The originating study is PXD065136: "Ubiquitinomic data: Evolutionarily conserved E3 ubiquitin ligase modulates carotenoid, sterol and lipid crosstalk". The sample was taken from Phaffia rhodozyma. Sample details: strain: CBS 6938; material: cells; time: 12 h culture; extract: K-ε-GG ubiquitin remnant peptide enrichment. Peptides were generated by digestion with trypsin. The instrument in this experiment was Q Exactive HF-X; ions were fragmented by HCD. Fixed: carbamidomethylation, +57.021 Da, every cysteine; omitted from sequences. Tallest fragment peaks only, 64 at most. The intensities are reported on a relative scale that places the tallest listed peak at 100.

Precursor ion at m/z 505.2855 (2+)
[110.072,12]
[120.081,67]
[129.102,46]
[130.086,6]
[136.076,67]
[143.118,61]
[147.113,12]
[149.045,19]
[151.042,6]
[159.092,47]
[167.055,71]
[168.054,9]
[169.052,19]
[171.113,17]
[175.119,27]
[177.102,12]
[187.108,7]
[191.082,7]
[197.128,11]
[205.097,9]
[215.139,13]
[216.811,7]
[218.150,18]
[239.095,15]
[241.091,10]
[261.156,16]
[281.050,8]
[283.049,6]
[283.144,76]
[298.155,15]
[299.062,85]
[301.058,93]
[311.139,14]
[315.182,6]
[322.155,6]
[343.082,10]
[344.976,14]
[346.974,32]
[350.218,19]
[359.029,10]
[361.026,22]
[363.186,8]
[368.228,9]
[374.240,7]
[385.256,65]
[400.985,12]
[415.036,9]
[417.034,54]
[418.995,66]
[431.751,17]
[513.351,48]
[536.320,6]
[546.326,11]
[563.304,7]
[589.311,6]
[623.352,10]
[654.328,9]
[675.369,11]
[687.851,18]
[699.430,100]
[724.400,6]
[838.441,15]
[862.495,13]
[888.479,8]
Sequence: FYWKPLR
Est. probability: 98%
Molecular formula: C52H72N12O9; Precursor error: +1.9 ppm; Share of listed intensity explained: 37%; Bonds covered: 5 of 6; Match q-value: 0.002; Source protein: Uncharacterized protein (A0A0F7SV67); Order taken from the database: P5-L6
Marked peaks: 120.081 = imm(F), 136.076 = imm(Y), 159.092 = imm(W), 175.119 = y1, 283.144 = a2, 311.139 = b2, 350.218 = y5^2+, 368.228 = y3-NH3, 385.256 = y3, 431.751 = y6^2+, 513.351 = y4, 699.430 = y5, 862.495 = y6